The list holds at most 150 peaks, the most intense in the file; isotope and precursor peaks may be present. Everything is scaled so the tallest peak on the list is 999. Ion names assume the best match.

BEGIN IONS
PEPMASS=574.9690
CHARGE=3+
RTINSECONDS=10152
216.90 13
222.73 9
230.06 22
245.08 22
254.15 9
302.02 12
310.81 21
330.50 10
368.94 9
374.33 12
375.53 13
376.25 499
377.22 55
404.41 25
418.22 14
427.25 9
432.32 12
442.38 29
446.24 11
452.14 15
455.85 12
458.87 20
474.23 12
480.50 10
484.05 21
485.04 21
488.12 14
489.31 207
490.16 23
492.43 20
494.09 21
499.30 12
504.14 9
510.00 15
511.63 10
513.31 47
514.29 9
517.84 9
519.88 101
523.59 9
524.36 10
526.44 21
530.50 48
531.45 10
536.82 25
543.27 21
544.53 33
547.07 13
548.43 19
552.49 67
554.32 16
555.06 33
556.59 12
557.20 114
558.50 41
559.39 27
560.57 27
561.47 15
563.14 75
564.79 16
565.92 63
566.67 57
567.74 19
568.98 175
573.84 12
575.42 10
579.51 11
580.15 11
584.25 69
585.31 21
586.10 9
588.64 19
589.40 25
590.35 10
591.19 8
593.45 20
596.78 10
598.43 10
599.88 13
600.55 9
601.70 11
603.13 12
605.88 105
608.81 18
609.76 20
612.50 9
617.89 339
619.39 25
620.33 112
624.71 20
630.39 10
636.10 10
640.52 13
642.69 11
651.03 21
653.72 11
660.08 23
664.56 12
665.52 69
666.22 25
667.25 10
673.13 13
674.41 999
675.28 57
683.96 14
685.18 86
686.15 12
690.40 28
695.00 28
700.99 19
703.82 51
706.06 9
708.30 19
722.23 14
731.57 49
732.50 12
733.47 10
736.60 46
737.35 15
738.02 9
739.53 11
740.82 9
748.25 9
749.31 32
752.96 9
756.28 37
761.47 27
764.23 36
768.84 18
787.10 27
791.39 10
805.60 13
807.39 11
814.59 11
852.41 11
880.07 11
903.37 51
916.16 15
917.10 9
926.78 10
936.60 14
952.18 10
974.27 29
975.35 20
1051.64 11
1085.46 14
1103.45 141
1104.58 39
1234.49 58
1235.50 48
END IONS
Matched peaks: 376.25: y1; 489.31: y2; 620.33: y3; 749.31: y4; 519.88: y7++; 605.88: y9++; 703.82: y11++; 761.47: y12++; 513.31: b5; 584.25: b6; 685.18: b7; 756.28: b8; 903.37: b9; 1103.45: b11; 1234.49: b12; 617.89: b12++; 674.41: b13++; 568.98: precursor-H2O+++; 377.22: y1 iso1; 490.16: y2 iso1; 514.29: b5 iso1; 585.31: b6 iso1; 686.15: b7 iso1; 1104.58: b11 iso1; 1235.50: b12 iso1
Rank 1: SNDPVATAFAEMLK(tmt), 0.99
Formula: C73[13C]4H124N17[15N]O24S | Precursor mass error: -0.5 ppm | Matched intensity: 58% | Bond coverage: 11 of 13 | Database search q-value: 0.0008 | Neutral mass: 1721.885 Da | Residues whose order the peaks leave open: S1-N2, P4-V5

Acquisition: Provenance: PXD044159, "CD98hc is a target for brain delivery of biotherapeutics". Sample from Homo sapiens. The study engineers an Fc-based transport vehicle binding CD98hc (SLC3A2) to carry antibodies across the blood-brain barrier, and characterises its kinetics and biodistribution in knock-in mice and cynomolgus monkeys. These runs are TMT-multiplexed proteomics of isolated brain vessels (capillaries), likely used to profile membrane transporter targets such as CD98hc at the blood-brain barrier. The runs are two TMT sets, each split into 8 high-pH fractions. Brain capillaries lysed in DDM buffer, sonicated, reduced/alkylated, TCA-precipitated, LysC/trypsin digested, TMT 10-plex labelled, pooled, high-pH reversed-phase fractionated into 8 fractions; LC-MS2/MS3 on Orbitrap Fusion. The digest was prepared with trypsin. The instrument in this experiment was Orbitrap Fusion; ions were fragmented by CID. The fragment scans are low resolution (about ±0.5 m/z).